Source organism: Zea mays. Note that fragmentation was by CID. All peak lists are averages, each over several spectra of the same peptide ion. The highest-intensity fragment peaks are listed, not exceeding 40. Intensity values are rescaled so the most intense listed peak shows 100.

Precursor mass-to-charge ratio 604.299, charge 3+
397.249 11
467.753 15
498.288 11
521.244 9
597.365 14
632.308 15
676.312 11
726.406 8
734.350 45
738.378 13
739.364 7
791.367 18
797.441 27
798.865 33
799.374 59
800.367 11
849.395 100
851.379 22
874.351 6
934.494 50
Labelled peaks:
  397.249 y3
  597.365 y5
  726.406 y6
  797.441 y7
  934.494 y8
  467.753 y8^2
  734.350 y12^2
  798.865 y13^2
  849.395 y14^2
  799.374 y13^2 M+1
Candidate: ITEC[+57.0215]MELHAEVTHLK
Estimated confidence: near certain
Alternatives: none
Modified residues: carbamidomethylation on C4
Chemical formula: C77H127N21O25S2
Explained intensity: 75%
Bond coverage: 8 of 14
Order not shown by the fragments: C4-L7, V11-T12, H13-K15